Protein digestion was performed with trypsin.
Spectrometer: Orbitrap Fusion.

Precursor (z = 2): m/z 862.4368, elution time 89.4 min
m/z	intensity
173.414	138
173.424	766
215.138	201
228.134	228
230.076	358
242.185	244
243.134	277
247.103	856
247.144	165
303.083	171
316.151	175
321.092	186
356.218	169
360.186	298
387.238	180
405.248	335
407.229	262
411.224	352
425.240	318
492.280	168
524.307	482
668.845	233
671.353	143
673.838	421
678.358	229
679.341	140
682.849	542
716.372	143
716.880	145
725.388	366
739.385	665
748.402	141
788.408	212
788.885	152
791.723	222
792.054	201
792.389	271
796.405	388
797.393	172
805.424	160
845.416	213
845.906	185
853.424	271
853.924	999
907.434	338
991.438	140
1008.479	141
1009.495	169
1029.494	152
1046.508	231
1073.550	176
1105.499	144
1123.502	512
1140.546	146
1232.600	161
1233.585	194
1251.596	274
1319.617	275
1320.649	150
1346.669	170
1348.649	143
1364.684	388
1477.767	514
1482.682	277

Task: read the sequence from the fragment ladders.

With a charge of 2+, the precursor at m/z 862.4368 amounts to 1722.859 Da as a neutral molecule.

y ions in order from the C-terminus, measured from water plus a proton (19.018):
y2 247.103: +228.085 = maybe M + P, or N + N; order not shown
y3 360.186: +113.083 = L/I
y(n) 1046.508: +686.322 = an unassigned stretch
y(n) 1232.600: +186.092 = W
y(n) 1319.617: +87.017 = S
y(n) 1482.682: +163.065 = Y
From the end of the y ladder to the whole peptide (MH+): 241.18 = maybe K + L/I; order not shown

In the b series, reading runs from the N-terminus and begins at a proton (1.007):
b2 242.185: +241.178 = maybe K + L/I; order not shown
b3 405.248: +163.063 = Y
b4 492.280: +87.032 = S
b5 678.358: +186.078 = W
b7 907.434: +229.076 = maybe D + N; order not shown
b8 1008.479: +101.045 = T
b9 1123.502: +115.023 = D
b10 1251.596: +128.094 = K
b11 1364.684: +113.088 = L/I
b12 1477.767: +113.083 = L/I
From the last b ion up to MH+ less water: 228.09 = maybe M + P, or N + N; order not shown

That gives [gap 241.178]YSW[gap 229.076]TDKLL[gap 228.085]; these steps do not settle the rest. Any L could be I.

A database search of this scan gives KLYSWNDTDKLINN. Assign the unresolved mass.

KL weighs 241.179, for the gap of 241.178.
ND weighs 229.070, for the gap of 229.076.
NN weighs 228.086, for the gap of 228.085.
Its calculated mass is 1722.858 Da, and the precursor gives 1722.859.

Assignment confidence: very strong, 99%
Peak identities: 853.924 = precursor-NH3^2+, 247.103 = y2, 739.385 = b12^2+, 682.849 = b11^2+, 1477.767 = b12, 1123.502 = b9, 673.838 = b11-H2O^2+, 796.405 = b13^2+, 1364.684 = b11, 230.076 = y2-NH3, 907.434 = b7, 405.248 = b3, 360.186 = y3, 1482.682 = y12, 1319.617 = y11, 1251.596 = b10, 853.424 = precursor-H2O^2+, 242.185 = b2, 1046.508 = y9, 678.358 = b5, 228.134 = int IN, 1233.585 = b10-H2O, 387.238 = b3-H2O, 1346.669 = b11-H2O, 492.280 = b4, 1232.600 = y10, 1105.499 = b9-H2O, 1008.479 = b8, 991.438 = b8-NH3